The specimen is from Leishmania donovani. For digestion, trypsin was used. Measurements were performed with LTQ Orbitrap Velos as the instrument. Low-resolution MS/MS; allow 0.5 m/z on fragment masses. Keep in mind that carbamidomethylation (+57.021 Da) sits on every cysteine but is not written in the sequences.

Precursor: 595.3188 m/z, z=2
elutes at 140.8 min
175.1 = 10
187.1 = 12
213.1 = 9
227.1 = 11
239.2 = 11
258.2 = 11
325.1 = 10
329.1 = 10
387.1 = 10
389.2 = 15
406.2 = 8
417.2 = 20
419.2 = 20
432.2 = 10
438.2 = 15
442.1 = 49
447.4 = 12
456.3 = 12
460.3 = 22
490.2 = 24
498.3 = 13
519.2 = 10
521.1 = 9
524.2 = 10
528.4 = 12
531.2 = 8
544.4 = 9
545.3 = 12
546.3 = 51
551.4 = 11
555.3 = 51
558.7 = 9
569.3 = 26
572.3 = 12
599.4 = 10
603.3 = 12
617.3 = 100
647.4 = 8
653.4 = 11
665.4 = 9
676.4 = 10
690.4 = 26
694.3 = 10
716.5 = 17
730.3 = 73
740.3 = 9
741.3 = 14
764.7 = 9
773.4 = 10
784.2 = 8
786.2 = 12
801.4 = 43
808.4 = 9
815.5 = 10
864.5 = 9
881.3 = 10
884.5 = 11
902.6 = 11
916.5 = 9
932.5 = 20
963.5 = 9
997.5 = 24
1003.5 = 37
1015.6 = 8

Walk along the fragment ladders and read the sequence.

Precursor record: m/z 595.3188 | charge 2+ | neutral mass 1188.623 Da.

y ions read from the C-terminal end; the starting point is water plus a proton (19.018):
y1 175.1: +156.1 = R
y3 417.2: +242.1 = a gap, perhaps E + L/I, or K/Q + N
y4 546.3: +129.1 = E
y5 617.3: +71.0 = A
y6 730.3: +113.0 = L/I
y7 801.4: +71.1 = A
y8 932.5: +131.1 = M
y9 1003.5: +71.0 = A
From the last y ion to the whole peptide (MH+): 186.1 = a gap, perhaps W, or A + D, or E + G, or S + V

b series, read from the N-terminus, beginning at a proton (1.007):
b? 187.1: +186.1 = a gap, perhaps W, or A + D, or E + G, or S + V
b? 258.2: +71.1 = A
b? 389.2: +131.0 = M
b? 460.3: +71.1 = A
b? 773.4: +313.1 = an open gap
b? 902.6: +129.2 = E
b? 1015.6: +113.0 = L/I
From the final b ion to the whole peptide (MH+ minus water): 156.0 = R

Combined: <186.1>AMALAEELR. These steps give only the mass of each gap. Mass does not tell L from I, so L stands for either.

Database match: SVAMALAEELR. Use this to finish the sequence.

- SV: calculated 186.100, observed 186.1
Total: 1188.617 Da calculated, 1188.623 Da from the precursor.

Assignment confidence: high, 99%
Ions assigned:
175.1 → y1+
417.2 → y3+
546.3 → y4+
617.3 → y5+
730.3 → y6+
801.4 → y7+
932.5 → y8+
1003.5 → y9+
187.1 → b2+
258.2 → b3+
389.2 → b4+
460.3 → b5+
773.4 → b8+
902.6 → b9+
1015.6 → b10+
442.1 → b5-H2O+
555.3 → b6-H2O+
884.5 → b9-H2O+
997.5 → b10-H2O+